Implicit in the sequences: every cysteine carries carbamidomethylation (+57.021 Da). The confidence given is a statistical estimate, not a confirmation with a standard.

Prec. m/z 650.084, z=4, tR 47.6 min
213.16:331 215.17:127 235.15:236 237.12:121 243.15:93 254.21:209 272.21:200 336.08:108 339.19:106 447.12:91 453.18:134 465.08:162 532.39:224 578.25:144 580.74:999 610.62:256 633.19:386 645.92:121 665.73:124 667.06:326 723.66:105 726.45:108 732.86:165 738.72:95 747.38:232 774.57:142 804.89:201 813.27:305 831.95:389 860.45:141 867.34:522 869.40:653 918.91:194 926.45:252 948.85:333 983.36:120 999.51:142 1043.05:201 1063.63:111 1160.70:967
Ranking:
- LGTLESTYADTILHVVNHGTYHR - high
Modifications: none; Calculated monoisotopic mass: 2596.3034 Da; Bond coverage: 7 of 22; Protein: Uncharacterized protein YisT (yisT, O07939); Location: 116-138; Species: Bacillus subtilis; Neutral mass: 2596.307 Da; Residues whose order the peaks leave open: L1-T3, E5-T7, A9-T11, H14-R23
Peaks accounted for: 254.21 is b3-H2O; 272.21 is b3; 610.62 is y10 2+; 633.19 is y5 or b12 2+; 645.92 is prec-H2O 4+; 667.06 is y11 2+; 723.66 is y12 2+; 738.72 is y19 3+; 867.34 is y15 2+; 948.85 is y16 2+; 983.36 is y8 or b18 2+

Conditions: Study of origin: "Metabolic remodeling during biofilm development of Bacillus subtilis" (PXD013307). organism=Bacillus subtilis subsp. subtilis NCIB 3610 = ATCC 6051 = DSM 10. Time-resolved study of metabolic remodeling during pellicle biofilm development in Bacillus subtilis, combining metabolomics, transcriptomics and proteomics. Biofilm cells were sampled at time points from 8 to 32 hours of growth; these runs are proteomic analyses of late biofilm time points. Experimental condition: strain: NCIB 3610; material: pellicle biofilm cells; time: 32 h. Protein digestion was performed with trypsin. Acquired with HCD fragmentation. Expect fragment mass errors of up to 0.5 m/z.